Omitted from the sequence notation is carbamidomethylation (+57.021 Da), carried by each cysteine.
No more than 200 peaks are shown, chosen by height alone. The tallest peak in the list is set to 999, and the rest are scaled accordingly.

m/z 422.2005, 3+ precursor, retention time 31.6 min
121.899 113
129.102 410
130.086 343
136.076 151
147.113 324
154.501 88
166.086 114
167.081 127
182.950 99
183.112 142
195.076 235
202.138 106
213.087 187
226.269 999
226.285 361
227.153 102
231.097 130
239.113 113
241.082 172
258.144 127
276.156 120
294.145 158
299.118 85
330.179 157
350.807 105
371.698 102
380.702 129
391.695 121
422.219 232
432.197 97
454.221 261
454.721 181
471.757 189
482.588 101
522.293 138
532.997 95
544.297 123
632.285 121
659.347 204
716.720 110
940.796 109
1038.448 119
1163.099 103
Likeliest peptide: EEVM(ox)THFVEK (confident, 99%)
Mods: oxidation on M4
Molecular formula: C55H85N13O19S
Precursor error: -0.7 ppm
Share of listed intensity explained: 40%
Bonds covered: 6 of 9
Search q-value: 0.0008
Protein: Aminotransferase class I/classII large domain-containing protein (CHLRE_10g451950v5, A8HZZ4)
Residues: 499-508
Species: Chlamydomonas reinhardtii
Measured neutral mass: 1263.580 Da
Stretches of unproven order: E1-V3, F7-V8
Peak annotations:
129.102,y1-H2O
130.086,y1-NH3
147.113,y1
454.221,y7++
422.219,y7-CH4SO++
659.347,y5
454.721,y7++ isotope
241.082,b2-H2O
330.179,y5++
522.293,y4
231.097,a2
380.702,y6++
258.144,y2-H2O
276.156,y2
371.698,y6-H2O++

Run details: Species in the dataset: Synechocystis sp. PCC 6803 and Chlamydomonas reinhardtii. Sample details: extract: co-immunoprecipitation eluate, in-gel trypsin digest. Enzyme: trypsin. Spectra were acquired by HCD fragmentation.